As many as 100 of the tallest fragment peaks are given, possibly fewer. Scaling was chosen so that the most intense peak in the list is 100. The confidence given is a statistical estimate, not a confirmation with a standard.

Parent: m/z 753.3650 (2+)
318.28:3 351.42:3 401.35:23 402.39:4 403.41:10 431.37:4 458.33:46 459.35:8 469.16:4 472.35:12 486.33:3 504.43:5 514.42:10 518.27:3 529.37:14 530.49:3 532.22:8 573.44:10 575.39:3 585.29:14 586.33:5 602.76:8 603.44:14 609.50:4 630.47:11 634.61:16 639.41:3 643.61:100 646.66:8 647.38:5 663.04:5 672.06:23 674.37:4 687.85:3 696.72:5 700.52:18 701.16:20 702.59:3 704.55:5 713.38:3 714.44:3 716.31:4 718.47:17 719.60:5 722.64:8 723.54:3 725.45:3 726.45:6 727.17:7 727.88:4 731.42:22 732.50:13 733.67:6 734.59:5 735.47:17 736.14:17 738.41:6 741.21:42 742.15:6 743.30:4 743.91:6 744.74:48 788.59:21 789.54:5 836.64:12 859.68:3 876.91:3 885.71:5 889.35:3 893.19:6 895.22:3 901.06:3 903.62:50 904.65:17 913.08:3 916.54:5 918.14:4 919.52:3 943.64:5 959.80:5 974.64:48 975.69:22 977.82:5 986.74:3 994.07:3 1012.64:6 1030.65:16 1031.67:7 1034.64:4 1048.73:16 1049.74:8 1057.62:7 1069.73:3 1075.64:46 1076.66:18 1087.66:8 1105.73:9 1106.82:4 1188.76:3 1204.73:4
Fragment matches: 318.28 (b3+); 403.41 (a4+); 431.37 (b4+); 458.33 (y3+); 459.35 (y3+ isotope); 504.43 (a5+); 514.42 (b5-H2O+); 529.37 (y4+); 530.49 (y4+ isotope); 575.39 (a6+); 603.44 (b6+); 630.47 (y5+); 634.61 (y12-H2O++); 643.61 (y12++); 672.06 (y13++); 700.52 (b7-H2O+); 718.47 (b7+); 719.60 (b7+ isotope); 731.42 (y6+); 732.50 (y6+ isotope); 744.74 (precursor-H2O++); 788.59 (y7+); 789.54 (y7+ isotope); 903.62 (y8+); 904.65 (y8+ isotope); 974.64 (y9+); 975.69 (y9+ isotope); 1030.65 (b11-H2O+); 1031.67 (b11-H2O+ isotope); 1048.73 (b11+); 1049.74 (b11+ isotope); 1057.62 (y10-H2O+); 1075.64 (y10+); 1076.66 (y10+ isotope); 1188.76 (y11+)
Proposed sequence: YGPLTADGTTAPE(cam)R - moderate
Measured neutral mass: 1504.715 Da

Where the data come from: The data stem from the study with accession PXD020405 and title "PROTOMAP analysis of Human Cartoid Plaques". Derived from Homo sapiens. Recorded for this sample: material: carotid atherosclerotic plaque tissue; clinical group: carotid atherosclerosis; method: SDS-PAGE in-gel tryptic digest, label-free LC-MS/MS; fraction: gel band 1. Protease: trypsin. Precursors were fragmented using CID. Expect fragment mass errors of up to 0.5 m/z.